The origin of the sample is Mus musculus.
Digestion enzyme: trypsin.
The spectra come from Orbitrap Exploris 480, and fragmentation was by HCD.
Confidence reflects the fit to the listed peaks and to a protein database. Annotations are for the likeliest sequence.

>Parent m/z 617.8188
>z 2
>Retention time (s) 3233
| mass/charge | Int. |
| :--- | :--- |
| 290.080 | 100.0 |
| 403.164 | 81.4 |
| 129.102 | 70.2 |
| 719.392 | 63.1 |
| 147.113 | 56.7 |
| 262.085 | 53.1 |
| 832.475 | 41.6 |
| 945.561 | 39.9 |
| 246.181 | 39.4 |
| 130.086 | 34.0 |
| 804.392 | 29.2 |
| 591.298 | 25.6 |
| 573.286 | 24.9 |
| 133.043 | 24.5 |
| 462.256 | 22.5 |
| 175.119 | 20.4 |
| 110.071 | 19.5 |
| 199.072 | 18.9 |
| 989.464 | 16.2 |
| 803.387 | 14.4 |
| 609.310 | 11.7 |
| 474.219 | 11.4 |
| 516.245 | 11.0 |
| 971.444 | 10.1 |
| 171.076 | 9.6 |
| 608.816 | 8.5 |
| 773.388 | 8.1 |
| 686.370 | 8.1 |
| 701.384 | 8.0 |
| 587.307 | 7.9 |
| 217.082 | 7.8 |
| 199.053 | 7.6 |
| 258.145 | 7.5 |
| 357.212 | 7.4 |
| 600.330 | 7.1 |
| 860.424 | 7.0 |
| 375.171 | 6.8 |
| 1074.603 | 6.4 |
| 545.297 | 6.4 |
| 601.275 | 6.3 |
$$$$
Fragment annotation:
m/z 129.102: y1-H2O+
m/z 130.086: y1-NH3+
m/z 133.043: a1+
m/z 147.113: y1+
m/z 199.072: int(ES-H2O)
m/z 217.082: int(ES)
m/z 246.181: y2+
m/z 258.145: int(KE)
m/z 262.085: a2+
m/z 290.080: b2+
m/z 357.212: y3-H2O+
m/z 375.171: a3+
m/z 403.164: b3+
m/z 462.256: y4+
m/z 474.219: int(KESE)
m/z 516.245: b4+
m/z 573.286: y5-H2O+
m/z 591.298: y5+
m/z 608.816: precursor-H2O++
m/z 609.310: precursor-NH3++
m/z 701.384: y6-H2O+
m/z 719.392: y6+
m/z 773.388: b6+
m/z 832.475: y7+
m/z 860.424: b7+
m/z 945.561: y8+
m/z 971.444: b8-H2O+
m/z 989.464: b8+
m/z 1074.603: y9+
Candidate: C[Carbamidomethyl]ELIKESEVK - near certain, 99%
Mods: carbamidomethylation on C1
Chemical formula: C52H91N13O19S
Precursor error: -3.6 ppm
Matched intensity: 86%
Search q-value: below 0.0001
Source protein: Serine/threonine-protein phosphatase 4 catalytic subunit (Ppp4c, P97470)
Position in protein: 17-26
Precursor neutral mass: 1233.623 Da
Order taken from the database: none